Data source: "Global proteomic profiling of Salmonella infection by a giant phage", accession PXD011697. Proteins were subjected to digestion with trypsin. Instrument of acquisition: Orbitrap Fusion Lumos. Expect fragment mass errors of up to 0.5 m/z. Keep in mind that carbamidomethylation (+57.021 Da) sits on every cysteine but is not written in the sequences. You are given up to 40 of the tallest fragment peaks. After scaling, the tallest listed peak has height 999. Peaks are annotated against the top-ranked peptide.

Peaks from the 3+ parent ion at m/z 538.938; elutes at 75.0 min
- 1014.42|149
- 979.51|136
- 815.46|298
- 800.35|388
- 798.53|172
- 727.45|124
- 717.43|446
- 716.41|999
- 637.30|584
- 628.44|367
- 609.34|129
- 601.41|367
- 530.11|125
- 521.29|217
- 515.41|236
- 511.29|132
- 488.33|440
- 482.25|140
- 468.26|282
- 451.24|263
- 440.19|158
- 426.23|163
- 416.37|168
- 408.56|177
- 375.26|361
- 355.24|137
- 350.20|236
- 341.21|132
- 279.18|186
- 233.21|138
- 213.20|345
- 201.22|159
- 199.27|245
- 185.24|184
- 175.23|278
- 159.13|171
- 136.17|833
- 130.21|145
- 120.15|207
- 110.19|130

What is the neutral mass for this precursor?
The neutral mass is 1613.792 Da, from (m/z − 1.00728) × 3.

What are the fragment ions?
m/z 175.23: y1
m/z 375.26: y3
m/z 488.33: y4
m/z 601.41: y5
m/z 716.41: y6
m/z 815.46: y7
m/z 408.56: y7^2
m/z 451.24: b5
m/z 637.30: b6
m/z 800.35: b7
m/z 1014.42: b9
m/z 609.34: a6 or y10-H2O^2
m/z 110.19: imm(H)
m/z 136.17: imm(Y)
m/z 159.13: imm(W)
m/z 717.43: y6 13C

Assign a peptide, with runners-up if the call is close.
HNAGAWYVDLLAER
Confidence: secure, 99%
Alternative assignments: none in contention

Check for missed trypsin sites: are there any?
None.

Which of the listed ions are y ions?
y1, y3, y4, y5, y6 and y7.

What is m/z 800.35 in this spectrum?
That's b7 at m/z 800.35, in other words the first 7 residues (HNAGAWY), charge 1+.

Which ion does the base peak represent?
Peak at m/z 716.41, assigned y6: the last 6 residues (DLLAER), charge 1+.